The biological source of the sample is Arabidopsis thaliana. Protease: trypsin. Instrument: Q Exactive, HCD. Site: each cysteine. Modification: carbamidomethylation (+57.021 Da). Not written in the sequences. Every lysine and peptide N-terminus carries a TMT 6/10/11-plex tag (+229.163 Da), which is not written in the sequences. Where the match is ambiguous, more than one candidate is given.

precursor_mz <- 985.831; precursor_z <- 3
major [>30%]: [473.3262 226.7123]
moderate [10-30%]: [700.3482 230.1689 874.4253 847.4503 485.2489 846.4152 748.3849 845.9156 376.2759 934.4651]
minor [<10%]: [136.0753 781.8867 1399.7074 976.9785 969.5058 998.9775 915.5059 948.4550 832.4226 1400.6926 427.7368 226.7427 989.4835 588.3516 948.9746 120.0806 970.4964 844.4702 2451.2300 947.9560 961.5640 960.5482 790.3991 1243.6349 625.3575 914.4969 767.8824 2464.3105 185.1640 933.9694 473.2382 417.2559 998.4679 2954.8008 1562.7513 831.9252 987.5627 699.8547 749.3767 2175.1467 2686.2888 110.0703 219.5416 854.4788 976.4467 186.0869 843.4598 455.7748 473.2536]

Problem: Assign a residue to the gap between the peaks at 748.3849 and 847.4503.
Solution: The gap comes to 99.0654. The residue that fits is valine (V), residue mass 99.0684.

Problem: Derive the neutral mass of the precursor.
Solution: Computed: 2954.471 Da. Method: (m/z − 1.00728) × 3.

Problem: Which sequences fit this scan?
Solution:
1. ANARPDDSTIEYQGFTIVCDPK | near certain

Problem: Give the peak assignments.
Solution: 120.08 is immonium F; 136.08 is immonium Y; 186.09 is int(NA); 230.17 is tag ion; 376.28 is y1; 427.74 is b6++; 473.33 is y2; 485.25 is b7++; 588.35 is y3; 625.36 is b4-NH3; 700.35 is b11++; 748.38 is y4; 749.38 is y4 M+1; 781.89 is b12++; 845.92 is b13++; 846.42 is b13++ M+1; 847.45 is y5; 854.48 is b6; 874.43 is b14++; 947.96 is b15++; 948.46 is b15++ M+1; 960.55 is y6; 961.56 is y6 M+1; 969.51 is b7; 970.50 is b7 M+1; 989.48 is b16-H2O++; 998.47 is b16++; 998.98 is b16++ M+1; 1399.71 is b11; 1400.69 is b11 M+1; 1562.75 is b12

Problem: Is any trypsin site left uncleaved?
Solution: Missed sites: 0.

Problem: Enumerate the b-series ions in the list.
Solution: b6, b7, b11, b12, b13, b14, b15 and b16.